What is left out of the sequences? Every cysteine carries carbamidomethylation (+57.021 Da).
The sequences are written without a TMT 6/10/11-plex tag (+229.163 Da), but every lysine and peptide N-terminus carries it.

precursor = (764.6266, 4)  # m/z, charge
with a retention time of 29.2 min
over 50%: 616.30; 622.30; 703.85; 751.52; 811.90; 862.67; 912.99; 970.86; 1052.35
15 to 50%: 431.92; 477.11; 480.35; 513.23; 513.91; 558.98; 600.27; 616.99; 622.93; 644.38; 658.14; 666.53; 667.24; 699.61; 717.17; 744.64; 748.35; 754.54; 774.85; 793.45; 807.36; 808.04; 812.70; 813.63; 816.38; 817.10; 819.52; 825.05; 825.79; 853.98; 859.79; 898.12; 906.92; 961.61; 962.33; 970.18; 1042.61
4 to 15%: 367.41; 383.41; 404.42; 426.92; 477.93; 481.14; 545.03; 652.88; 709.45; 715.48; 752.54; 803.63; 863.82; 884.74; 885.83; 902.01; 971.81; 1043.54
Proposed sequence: HLPSECYDTTDTYGNKDPVAASR
Match probability: 99%
Formula: C125[13C]8H205N33[15N]2O45S
Calculated mass: 3054.4759 Da
Precursor mass error: +0.5 ppm
Explained intensity: 46%
Cleavages seen: 14 of 22
Order taken from the database: P3-E5, G14-K16, P18-V19, A20-R23
Labelled peaks: 367.41 = b1, 404.42 = y4, 480.35 = b2, 558.98 = b7^2, 600.27 = y6, 616.30 = b8^2, 622.30 = y10^2, 703.85 = y11^2, 715.48 = y7, 754.54 = y12^2, 774.85 = b11^2, 793.45 = b5, 811.90 = y13^2, 862.67 = y14^2, 906.92 = b13^2, 912.99 = y15^2, 970.86 = y16^2, 1052.35 = y17^2

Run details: Species listed for the study: Homo sapiens and Mus musculus. The study asks how the CTLH (GID) ubiquitin ligase complex, directed by YPEL5, eliminates RNA-regulatory proteins during late erythropoiesis. These runs are the 12 basic reversed-phase fractions of one TMT-multiplexed proteomics experiment on sorted blood reticulocytes, apparently comparing mice deficient in UBE2H or MAEA (CTLH pathway components) with controls. Sample details: material: sorted blood reticulocytes; method: TMT multiplexed, SPS-MS3 with FAIMS; fraction: BPRP fraction 11. Digested with trypsin. The peptide ions were fragmented by CID. Fragments were measured at unit resolution, so match them within 0.5 m/z.